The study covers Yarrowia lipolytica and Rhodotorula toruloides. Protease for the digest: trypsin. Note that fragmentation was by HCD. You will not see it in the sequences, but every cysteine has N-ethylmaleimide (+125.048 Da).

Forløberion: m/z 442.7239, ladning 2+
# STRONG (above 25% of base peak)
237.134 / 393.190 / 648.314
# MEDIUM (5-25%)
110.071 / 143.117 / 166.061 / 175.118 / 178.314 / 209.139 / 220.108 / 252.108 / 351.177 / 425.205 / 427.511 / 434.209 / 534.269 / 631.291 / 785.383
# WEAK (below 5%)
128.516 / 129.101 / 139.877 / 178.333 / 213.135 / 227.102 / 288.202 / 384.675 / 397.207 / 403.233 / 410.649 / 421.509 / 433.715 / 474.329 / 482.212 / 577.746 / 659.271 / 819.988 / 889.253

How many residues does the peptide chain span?
7 amino acid residues.

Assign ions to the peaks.
m/z 175.118: y1 +R
m/z 403.233: y3 +VE
m/z 534.269: y4 +M
m/z 648.314: y5 +N
m/z 393.190: y6++ +H
m/z 237.134: b2 +VH
m/z 351.177: b3 +N
m/z 482.212: b4 +M
m/z 631.291: y5-NH3
m/z 384.675: y6-NH3++
m/z 209.139: a2
m/z 433.715: p-H2O++
m/z 434.209: p-NH3++
m/z 252.108: int HN
m/z 110.071: immonium H

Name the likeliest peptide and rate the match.
VHNMVER, very strong, 99%

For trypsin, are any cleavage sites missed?
None were missed.

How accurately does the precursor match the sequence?
Calculation gives m/z 442.7240, hence an error of -0.2 ppm.